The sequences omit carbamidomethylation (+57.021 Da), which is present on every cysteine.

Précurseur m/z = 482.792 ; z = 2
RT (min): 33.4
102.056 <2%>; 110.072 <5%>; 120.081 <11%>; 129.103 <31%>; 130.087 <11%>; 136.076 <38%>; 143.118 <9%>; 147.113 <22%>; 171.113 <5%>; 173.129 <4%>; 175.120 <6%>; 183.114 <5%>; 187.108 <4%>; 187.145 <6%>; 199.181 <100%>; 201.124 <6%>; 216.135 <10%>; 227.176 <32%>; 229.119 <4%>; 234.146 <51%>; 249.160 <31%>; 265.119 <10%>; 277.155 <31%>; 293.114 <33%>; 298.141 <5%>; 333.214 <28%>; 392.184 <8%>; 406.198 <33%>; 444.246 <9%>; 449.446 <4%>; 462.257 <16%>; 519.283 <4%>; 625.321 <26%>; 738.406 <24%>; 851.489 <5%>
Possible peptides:
#1 LLIYEVSK - very strong, 99%
Molecular formula: C46H77N9O13
Bonds covered: 7 of 7
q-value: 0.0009
Organism: Equus caballus
Order taken from the database: none
Peak assignments:
102.056 <2%> = immonium E; 110.072 <5%> = ?; 120.081 <11%> = ?; 129.103 <31%> = y1-H2O+; 130.087 <11%> = y1-NH3+; 136.076 <38%> = immonium Y; 143.118 <9%> = ?; 147.113 <22%> = y1+; 171.113 <5%> = ?; 173.129 <4%> = ?; 175.120 <6%> = ?; 183.114 <5%> = ?; 187.108 <4%> = internal VS; 187.145 <6%> = ?; 199.181 <100%> = a2+; 201.124 <6%> = internal EV-CO; 216.135 <10%> = y2-H2O+; 227.176 <32%> = b2+; 229.119 <4%> = internal EV; 234.146 <51%> = y2+; 249.160 <31%> = internal IY-CO; 265.119 <10%> = internal YE-CO; 277.155 <31%> = internal IY; 293.114 <33%> = internal YE; 298.141 <5%> = ?; 333.214 <28%> = y3+; 392.184 <8%> = internal YEV; 406.198 <33%> = internal IYE; 444.246 <9%> = y4-H2O+; 449.446 <4%> = ?; 462.257 <16%> = y4+; 519.283 <4%> = internal LIYE; 625.321 <26%> = y5+; 738.406 <24%> = y6+; 851.489 <5%> = y7+

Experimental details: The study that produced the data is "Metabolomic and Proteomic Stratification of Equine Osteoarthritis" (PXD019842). The biological material was derived from Equus caballus. Recorded for this sample: material: synovial fluid; extract: native (no depletion). The peptides result from digestion with trypsin. These spectra were measured on Q Exactive.